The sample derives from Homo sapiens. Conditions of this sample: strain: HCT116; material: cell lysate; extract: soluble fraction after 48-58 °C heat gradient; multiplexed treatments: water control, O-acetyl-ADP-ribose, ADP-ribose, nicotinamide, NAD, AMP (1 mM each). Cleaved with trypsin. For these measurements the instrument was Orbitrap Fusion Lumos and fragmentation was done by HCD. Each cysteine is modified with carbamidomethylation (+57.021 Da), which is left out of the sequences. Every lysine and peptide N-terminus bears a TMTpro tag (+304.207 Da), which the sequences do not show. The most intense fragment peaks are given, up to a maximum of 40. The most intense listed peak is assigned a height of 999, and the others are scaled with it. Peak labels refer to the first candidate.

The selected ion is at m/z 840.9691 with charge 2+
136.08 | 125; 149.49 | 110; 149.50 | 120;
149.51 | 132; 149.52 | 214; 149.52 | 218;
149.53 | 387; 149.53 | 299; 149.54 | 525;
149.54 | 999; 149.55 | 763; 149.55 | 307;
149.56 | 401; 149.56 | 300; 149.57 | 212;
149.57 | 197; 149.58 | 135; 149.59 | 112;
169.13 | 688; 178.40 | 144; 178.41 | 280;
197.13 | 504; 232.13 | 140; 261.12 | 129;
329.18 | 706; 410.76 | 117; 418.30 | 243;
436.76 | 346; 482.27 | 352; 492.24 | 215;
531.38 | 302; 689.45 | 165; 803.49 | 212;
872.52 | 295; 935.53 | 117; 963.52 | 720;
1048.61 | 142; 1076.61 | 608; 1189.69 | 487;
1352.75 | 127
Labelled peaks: 963.52 b6, 329.18 y3, 1076.61 b7, 1189.69 b8, 531.38 b2, 418.30 b1, 492.24 y4, 803.49 b5, 689.45 b4, 1048.61 a7, 232.13 y2, 1352.75 b9, 136.08 immonium Y, 935.53 a6
Candidate peptides:
#1 LIGTNCIIYPVN - 0.99
Modifications: only the fixed ones
Theoretical neutral mass: 1679.9241 Da
Error: -0.3 ppm
Intensity explained: 34%
Neutral mass: 1679.924 Da
Order taken from the database: G3-T4, V11-N12